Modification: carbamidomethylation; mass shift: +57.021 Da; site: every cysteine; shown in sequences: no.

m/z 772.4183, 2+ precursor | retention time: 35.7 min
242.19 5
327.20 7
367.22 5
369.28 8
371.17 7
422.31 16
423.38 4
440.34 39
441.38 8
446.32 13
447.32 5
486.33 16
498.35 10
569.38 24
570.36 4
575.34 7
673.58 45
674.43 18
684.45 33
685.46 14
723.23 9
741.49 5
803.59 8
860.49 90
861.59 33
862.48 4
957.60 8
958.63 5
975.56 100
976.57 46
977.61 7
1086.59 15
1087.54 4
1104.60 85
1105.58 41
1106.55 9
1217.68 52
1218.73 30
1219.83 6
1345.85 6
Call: VVKLEN[+0.9840]GEVETVAR
Reliability: firm
Matched intensity: 90%
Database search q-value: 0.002
Measured neutral mass: 1542.822 Da
Peak assignments:
y9	975.56
y8	860.49
y10	1104.60
y11	1217.68
y9 iso1	976.57
y12++	673.58
y10 iso1	1105.58
b4	440.34
y8 iso1	861.59
b6	684.45
y11 iso1	1218.73
b5	569.38
y6	674.43
b4-H2O	422.31
y10-H2O	1086.59
b6 iso1	685.46
y4	446.32
y13++	723.23
b4 iso1	441.38
y9-H2O	957.60
y7	803.59
y5	575.34
b7++	371.17
y12	1345.85
b7	741.49
y4 iso1	447.32
y9-H2O iso1	958.63
b5 iso1	570.36

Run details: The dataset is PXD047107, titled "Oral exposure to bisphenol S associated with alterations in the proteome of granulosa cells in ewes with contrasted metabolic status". Sample origin: Ovis aries. Sample conditions: strain: Ile-de-France; material: granulosa cells from preovulatory follicles; fraction: gel band 3. Digest: trypsin. What were the spectra measured on? LTQ Orbitrap Velos. Expect fragment mass errors of up to 0.5 m/z.